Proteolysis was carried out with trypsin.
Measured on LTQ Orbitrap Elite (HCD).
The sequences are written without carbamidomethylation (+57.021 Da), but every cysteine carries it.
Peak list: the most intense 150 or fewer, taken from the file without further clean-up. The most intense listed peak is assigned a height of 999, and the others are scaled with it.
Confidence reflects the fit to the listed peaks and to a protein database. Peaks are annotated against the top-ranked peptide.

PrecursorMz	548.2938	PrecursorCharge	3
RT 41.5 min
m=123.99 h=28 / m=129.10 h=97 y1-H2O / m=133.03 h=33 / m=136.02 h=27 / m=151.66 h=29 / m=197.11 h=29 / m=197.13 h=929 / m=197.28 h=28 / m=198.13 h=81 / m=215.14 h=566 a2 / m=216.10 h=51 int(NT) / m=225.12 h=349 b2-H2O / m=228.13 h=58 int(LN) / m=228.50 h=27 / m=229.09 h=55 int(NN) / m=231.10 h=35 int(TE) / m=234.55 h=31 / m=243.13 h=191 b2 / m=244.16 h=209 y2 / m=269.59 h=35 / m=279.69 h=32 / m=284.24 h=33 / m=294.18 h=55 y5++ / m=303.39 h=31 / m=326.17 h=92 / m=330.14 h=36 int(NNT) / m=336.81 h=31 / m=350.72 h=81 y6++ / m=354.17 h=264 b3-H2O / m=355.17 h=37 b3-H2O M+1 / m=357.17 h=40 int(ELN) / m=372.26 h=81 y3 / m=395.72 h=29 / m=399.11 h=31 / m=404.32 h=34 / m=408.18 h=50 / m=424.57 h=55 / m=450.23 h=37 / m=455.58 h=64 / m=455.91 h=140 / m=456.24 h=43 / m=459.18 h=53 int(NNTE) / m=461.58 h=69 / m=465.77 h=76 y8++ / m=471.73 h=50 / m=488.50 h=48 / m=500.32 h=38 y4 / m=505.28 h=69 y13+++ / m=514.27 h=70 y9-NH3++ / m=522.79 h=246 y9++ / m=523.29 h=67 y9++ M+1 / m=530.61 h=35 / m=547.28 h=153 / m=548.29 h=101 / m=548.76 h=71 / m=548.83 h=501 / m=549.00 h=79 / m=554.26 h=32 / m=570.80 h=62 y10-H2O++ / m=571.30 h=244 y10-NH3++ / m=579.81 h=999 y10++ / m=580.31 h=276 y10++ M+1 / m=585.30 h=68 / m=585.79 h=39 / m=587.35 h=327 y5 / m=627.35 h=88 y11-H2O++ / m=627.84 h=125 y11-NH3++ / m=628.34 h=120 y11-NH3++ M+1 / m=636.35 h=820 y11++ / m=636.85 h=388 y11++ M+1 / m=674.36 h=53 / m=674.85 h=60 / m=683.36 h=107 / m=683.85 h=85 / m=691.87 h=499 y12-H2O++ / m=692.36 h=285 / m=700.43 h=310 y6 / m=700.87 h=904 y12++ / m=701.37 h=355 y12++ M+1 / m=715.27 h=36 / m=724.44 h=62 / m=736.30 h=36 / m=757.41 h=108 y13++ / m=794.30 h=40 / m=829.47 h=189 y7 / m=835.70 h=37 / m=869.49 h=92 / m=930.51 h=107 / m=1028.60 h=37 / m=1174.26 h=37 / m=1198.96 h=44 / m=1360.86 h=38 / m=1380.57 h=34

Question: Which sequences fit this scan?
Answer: ELELNNTEISQKPK [99%]